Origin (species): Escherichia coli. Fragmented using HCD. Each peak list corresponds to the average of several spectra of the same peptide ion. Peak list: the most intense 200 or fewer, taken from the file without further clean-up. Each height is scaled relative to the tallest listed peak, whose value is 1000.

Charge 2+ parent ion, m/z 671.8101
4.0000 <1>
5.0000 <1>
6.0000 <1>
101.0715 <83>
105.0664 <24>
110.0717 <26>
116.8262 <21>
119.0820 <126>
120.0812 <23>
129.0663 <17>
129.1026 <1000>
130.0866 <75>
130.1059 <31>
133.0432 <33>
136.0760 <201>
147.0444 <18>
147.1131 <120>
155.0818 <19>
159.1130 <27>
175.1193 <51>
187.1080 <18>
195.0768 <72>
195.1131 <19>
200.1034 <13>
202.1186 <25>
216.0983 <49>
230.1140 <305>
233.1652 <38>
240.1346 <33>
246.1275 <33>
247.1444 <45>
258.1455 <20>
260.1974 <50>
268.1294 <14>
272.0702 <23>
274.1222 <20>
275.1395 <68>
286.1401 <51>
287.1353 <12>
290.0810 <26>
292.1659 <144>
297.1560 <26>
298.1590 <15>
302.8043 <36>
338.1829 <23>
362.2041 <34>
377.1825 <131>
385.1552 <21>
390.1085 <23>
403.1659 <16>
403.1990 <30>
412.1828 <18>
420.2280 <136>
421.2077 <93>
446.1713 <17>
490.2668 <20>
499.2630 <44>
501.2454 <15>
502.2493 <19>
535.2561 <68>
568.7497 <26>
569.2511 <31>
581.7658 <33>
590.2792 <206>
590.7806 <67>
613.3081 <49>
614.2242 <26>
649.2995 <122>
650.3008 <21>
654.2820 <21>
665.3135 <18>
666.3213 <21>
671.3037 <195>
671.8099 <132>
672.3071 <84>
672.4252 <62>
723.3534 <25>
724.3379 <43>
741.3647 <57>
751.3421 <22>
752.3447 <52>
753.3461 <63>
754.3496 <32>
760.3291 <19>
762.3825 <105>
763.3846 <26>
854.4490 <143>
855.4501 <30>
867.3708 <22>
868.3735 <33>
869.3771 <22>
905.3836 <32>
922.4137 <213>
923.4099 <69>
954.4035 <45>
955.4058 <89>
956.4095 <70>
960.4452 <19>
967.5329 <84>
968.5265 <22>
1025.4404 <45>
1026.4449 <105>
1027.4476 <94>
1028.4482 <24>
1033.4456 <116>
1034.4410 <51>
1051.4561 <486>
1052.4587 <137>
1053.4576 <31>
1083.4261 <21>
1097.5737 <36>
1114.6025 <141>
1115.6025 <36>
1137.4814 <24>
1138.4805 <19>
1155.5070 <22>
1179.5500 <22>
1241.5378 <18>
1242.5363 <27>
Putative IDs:
1. YKEC(+57.02)LNDC(+57.02)LK: 0.99
Molecular formula: C56H91N15O19S2 | Calculated mass: 1341.6057 Da | Residues whose order the peaks leave open: none
Explained peaks:
147.1131	y1
260.1974	y2
420.2280	y3
535.2561	y4
649.2995	y5
762.3825	y6
922.4137	y7
1051.4561	y8
1179.5500	y9
590.2792	y9++
292.1659	b2
421.2077	b3
1083.4261	b8
129.1026	y1-H2O
130.0866	y1-NH3
1033.4456	y8-H2O
581.7658	y9-NH3++
275.1395	b2-NH3
403.1990	b3-H2O
905.3836	b7-H2O
671.8099	prec++
385.1552	int. EC(+57.02)L-H2O
390.1085	int. NDC(+57.02)
403.1659	int. EC(+57.02)L
133.0432	Imm-C(cam)
136.0760	Imm-Y
130.1059	y1-H2O 13C
590.7806	y9++ 13C
650.3008	y5 13C
672.3071	prec++ 13C
763.3846	y6 13C
923.4099	y7 13C
1034.4410	y8-H2O 13C
1052.4587	y8 13C
1053.4576	y8 13C2